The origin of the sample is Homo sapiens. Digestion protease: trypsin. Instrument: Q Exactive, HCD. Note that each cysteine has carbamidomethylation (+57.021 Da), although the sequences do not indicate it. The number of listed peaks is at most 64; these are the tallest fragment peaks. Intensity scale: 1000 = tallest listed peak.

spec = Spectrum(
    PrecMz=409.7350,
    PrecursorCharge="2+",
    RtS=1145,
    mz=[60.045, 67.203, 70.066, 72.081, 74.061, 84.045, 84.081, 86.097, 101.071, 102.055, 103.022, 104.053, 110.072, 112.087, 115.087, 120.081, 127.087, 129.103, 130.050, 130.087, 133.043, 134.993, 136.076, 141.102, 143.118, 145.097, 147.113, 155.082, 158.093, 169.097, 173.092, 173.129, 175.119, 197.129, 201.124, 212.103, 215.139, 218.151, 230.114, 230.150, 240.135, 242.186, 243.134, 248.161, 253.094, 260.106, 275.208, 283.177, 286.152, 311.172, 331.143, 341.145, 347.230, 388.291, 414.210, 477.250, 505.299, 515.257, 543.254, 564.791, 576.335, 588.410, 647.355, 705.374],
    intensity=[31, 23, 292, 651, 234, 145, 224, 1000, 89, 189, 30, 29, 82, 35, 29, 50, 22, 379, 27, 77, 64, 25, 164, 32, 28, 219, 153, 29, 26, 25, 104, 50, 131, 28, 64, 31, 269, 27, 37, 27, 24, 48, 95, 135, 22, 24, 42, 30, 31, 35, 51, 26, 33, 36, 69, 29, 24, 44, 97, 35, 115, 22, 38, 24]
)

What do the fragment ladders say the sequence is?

Precursor m/z 409.7350 at 2+ works out to 817.455 Da neutral mass.

Reading the y ions from the C-terminus, with water plus a proton (19.018) as the start:
y1 147.113: +128.095 = K
y2 248.161: +101.048 = T
y3 347.230: +99.069 = V
y5 505.299: +158.069 = tentatively A + S, or G + T, order unknown
y6 576.335: +71.036 = A
y7 705.374: +129.039 = E
Between the last y ion and the whole peptide (MH+): 113.09 = L/I

These singly charged ions give only part of the sequence: LEA[158.069]VTK. Mass does not tell L from I, so L stands for either.

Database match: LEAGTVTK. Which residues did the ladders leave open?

- GT: calculated 158.069, observed 158.069
Whole peptide: calculated 817.455 Da, measured 817.455.

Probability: 0.99
Fragment ions: 147.113 -> y1, 248.161 -> y2, 347.230 -> y3, 505.299 -> y5, 576.335 -> y6, 705.374 -> y7, 243.134 -> b2, 129.103 -> y1-18, 130.087 -> y1-17, 230.150 -> y2-18, 215.139 -> a2, 173.129 -> int. TV-28, 201.124 -> int. TV, 212.103 -> int. AGT-18, 230.114 -> int. AGT, 72.081 -> imm V, 74.061 -> imm T, 84.045 -> imm E-18, 84.081 -> imm K-17, 86.097 -> imm L/I, 102.055 -> imm E
Probably co-isolated: REQEVTVLKK, 3+, precursor 410.58. Ions: 275.208 -> y2, 286.152 -> b2, 388.291 -> y3, 414.210 -> b3, 543.254 -> b4, 588.410 -> y5